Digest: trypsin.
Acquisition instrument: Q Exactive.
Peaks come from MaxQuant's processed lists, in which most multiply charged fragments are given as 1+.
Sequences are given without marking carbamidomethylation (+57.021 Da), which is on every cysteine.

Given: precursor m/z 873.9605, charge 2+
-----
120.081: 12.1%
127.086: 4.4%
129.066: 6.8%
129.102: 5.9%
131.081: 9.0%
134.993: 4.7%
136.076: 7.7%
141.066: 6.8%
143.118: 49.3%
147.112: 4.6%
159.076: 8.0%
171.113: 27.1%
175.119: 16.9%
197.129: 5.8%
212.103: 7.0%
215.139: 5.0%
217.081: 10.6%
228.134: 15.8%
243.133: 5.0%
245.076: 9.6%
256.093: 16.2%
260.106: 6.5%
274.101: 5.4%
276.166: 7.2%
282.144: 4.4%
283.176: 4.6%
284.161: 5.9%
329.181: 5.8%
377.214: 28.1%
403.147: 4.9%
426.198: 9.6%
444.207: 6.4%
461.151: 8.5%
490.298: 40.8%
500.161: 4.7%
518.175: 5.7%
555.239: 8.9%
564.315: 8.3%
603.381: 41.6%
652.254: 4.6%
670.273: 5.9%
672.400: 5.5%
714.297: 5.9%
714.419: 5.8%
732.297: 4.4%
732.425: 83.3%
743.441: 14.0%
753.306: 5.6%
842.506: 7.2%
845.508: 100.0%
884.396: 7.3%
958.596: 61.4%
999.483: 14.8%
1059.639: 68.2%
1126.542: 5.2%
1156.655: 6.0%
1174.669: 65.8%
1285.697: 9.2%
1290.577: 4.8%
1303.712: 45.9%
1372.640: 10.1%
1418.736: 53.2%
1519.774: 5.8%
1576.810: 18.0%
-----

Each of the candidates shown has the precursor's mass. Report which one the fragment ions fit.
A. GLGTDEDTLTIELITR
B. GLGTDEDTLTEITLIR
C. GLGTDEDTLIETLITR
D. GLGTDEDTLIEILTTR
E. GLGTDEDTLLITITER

D - GLGTDEDTLIEILTTR. b and y ions with a match: 14 for A, 13 for B, 16 for C, 18 for D and 14 for E.

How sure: 0.99
Ion assignments:
175.119: y1+
276.166: y2+
377.214: y3+
490.298: y4+
603.381: y5+
732.425: y6+
845.508: y7+
958.596: y8+
1059.639: y9+
1174.669: y10+
1303.712: y11+
1418.736: y12+
1519.774: y13+
1576.810: y14+
171.113: b2+
228.134: b3+
329.181: b4+
444.207: b5+
714.419: y6-H2O+
1156.655: y10-H2O+
1285.697: y11-H2O+
426.198: b5-H2O+
555.239: b6-H2O+
670.273: b7-H2O+
884.396: b9-H2O+
143.118: a2+
131.081: internal GT-CO
141.066: internal GT-H2O
159.076: internal GT
197.129: internal TL-H2O
215.139: internal TL
217.081: internal TD
243.133: internal IE
245.076: internal DE
256.093: internal GTD-H2O
274.101: internal GTD
403.147: internal GTDE
461.151: internal TDED